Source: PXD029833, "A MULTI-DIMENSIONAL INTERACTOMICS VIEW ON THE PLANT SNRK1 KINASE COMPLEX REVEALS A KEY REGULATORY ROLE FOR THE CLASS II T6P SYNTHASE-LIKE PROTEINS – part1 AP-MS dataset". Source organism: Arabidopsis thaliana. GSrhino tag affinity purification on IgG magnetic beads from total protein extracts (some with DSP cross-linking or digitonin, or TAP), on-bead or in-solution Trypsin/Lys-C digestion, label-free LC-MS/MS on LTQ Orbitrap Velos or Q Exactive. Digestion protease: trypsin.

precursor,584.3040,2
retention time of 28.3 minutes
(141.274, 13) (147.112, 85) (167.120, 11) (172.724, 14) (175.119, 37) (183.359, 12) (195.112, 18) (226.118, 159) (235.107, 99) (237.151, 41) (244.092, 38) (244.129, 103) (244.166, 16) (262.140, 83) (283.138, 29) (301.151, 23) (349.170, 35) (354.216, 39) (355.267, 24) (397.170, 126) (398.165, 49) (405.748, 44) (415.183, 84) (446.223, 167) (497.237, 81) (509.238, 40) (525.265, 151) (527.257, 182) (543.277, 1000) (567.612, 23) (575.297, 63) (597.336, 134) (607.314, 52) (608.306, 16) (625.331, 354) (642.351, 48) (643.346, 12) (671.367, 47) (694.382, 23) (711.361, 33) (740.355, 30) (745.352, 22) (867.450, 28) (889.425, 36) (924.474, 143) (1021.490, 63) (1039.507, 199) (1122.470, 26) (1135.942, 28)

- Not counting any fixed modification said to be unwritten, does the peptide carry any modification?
  No, none to report.

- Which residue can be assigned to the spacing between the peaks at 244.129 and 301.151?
  Observed difference: 57.022. Matching residue: glycine (G). Residue mass: 57.021.

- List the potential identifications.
  KDGPQVPPSDK - almost certain, 99%

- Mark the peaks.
  147.11 y1
262.14 y2
349.17 y3
446.22 y4
543.28 y5
642.35 y6
867.45 y8
924.47 y9
1039.51 y10
244.13 b2
301.15 b3
625.33 b6
1021.49 b10
525.27 y5-H2O
226.12 b2-H2O
283.14 b3-H2O
509.24 b5-NH3
607.31 b6-H2O
608.31 b6-NH3
889.43 b9-NH3
597.34 a6
575.30 precursor-H2O++
195.11 int(PP)
397.17 int(PPSD)
398.17 int(DGPQ)

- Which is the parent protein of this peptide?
  Protein decapping 5 (DCP5, Q9C658), residues 61 to 71; number of other genes with the same peptide: 1.

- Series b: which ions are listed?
  b2, b3, b6 and b10.

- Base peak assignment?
  m/z 543.277 is due to y5, that is, the last 5 residues (PPSDK), charge 1+.